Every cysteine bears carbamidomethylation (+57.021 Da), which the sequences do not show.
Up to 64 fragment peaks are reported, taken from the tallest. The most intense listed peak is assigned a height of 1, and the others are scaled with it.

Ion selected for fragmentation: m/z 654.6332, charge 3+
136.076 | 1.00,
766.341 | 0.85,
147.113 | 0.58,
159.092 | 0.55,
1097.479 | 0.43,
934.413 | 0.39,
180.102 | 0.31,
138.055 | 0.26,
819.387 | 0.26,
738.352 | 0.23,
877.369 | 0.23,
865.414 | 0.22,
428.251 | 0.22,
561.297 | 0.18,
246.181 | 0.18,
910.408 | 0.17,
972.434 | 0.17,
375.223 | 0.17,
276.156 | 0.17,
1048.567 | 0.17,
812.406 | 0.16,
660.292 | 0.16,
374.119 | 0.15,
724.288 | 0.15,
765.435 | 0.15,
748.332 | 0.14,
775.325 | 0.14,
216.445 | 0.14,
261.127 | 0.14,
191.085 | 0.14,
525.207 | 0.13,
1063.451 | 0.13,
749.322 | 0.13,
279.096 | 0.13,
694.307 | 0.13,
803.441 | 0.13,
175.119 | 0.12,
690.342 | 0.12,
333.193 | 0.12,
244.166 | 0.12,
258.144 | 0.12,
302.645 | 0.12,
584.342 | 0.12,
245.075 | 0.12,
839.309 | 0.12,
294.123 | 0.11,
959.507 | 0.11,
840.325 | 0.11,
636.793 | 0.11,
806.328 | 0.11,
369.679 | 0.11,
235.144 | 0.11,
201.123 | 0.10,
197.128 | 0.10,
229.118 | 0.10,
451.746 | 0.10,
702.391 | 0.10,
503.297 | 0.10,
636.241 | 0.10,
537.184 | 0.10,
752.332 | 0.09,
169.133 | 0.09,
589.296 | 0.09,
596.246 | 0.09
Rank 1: SGHNEAGLVYDEEWVEK, probability 0.99
Mods: none; Molecular formula: C86H124N22O31; Monoisotopic mass: 1960.8803 Da; Intensity explained: 55%; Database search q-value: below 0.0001; Source protein: COP9 signalosome complex subunit 1 (EmuJ_000933300, A0A068YA22); Residues: 120-136; Measured neutral mass: 1960.878 Da; Order not fixed by the main ion series: S1-E5, G7-L8
Ion assignments: 147.113 -> y1+ +K | 276.156 -> y2+ +E | 375.223 -> y3+ +V | 561.297 -> y4+ +W | 690.342 -> y5+ +E | 819.387 -> y6+ +E | 934.413 -> y7+ +D | 1097.479 -> y8+ +Y | 525.207 -> b5+ | 596.246 -> b6+ +A | 766.341 -> b8+ +GL | 865.414 -> b9+ +V | 258.144 -> y2-H2O+ | 636.241 -> b7-NH3+ | 748.332 -> b8-H2O+ | 749.322 -> b8-NH3+ | 738.352 -> a8+ | 201.123 -> int VE-CO | 229.118 -> int VE | 245.075 -> int DE | 279.096 -> int YD | 374.119 -> int DEE | 537.184 -> int YDEE | 136.076 -> immonium Y | 159.092 -> immonium W

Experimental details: Material from Echinococcus multilocularis was analysed. Sample conditions: material: metacestode vesicle tissue; method: nanoLC C18, Q Exactive, data-dependent label-free. Protein digestion was performed with trypsin. Spectra were acquired by HCD fragmentation.